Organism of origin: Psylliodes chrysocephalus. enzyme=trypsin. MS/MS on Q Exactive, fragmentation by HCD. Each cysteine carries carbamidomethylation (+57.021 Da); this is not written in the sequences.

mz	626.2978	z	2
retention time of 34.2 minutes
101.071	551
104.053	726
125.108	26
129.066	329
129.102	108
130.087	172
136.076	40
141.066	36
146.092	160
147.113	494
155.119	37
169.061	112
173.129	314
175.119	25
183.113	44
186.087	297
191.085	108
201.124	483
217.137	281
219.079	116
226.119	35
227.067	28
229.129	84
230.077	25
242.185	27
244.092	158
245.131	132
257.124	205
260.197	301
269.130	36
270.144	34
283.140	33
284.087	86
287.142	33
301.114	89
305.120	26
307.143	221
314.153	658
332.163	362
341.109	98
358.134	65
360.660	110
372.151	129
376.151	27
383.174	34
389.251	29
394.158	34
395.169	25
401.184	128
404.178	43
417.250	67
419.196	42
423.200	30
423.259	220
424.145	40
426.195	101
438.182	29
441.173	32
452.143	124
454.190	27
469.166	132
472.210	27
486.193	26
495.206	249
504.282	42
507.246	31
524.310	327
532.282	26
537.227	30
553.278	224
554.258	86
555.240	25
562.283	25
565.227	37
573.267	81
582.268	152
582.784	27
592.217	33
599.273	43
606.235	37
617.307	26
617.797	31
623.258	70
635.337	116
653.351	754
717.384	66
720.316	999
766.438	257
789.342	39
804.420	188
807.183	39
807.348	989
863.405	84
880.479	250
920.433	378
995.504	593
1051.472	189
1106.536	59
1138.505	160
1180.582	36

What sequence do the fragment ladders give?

Taking the precursor at m/z 626.2978 with its charge of 2+, we get a neutral mass of 1250.581 Da.

Start at 19.018 (water plus a proton) and follow the y series from the C-terminus:
y1 147.113: +128.095 = K
y2 307.143: +160.030 = C(+57.02)
y3 438.182: +131.039 = M
y4 495.206: +57.024 = G
y5 623.258: +128.052 = Q
y6 720.316: +97.058 = P
y7 807.348: +87.032 = S
y8 920.433: +113.085 = L/I
y9 1051.472: +131.039 = M
y10 1138.505: +87.033 = S
What is left from the last y ion to MH+: 113.08 = L/I

The b series goes from the N-terminus, and its starting value is a proton (1.007):
b2 201.124: +200.117 = a gap that could be L/I + S, or T + V
b3 332.163: +131.039 = M
b5 532.282: +200.119 = a gap that could be L/I + S, or T + V

The peptide that matches is LSMLSPQGMCK, with a calculated mass of 1250.582 Da. The ladders do not distinguish L from I.

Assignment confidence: very strong, 99%
Annotated peaks:
720.316: y_6
807.348: y_7
104.053: immonium M
314.153: b_3-18
101.071: immonium Q
147.113: y_1
201.124: b_2
920.433: y_8
332.163: b_3
173.129: a_2
186.087: int(QG)
217.137: int(ML-28)
495.206: y_4
307.143: y_2
1051.472: y_9
130.087: y_1-17
1138.505: y_10
245.131: int(ML)
219.079: int(SM)
360.660: y_6(2+)
191.085: int(SM-28)
129.102: y_1-18
623.258: y_5
183.113: b_2-18
404.178: y_7(2+)
504.282: a_5
419.196: int(SMLS)
789.342: y_7-18
606.235: y_5-17
226.119: int(PQ)
283.140: int(PQG)
438.182: y_3
532.282: b_5
395.169: y_7-18(2+)
Likely interfering peptide: AGQDNIETYLK [z=2] - b_2 129.066, b_3 257.124, y_2 260.197, b_4 372.151, y_3 423.259, b_5 486.193, y_4 524.310, y_5 653.351, y_6 766.438, y_7 880.479, y_8 995.504, y_10 1180.582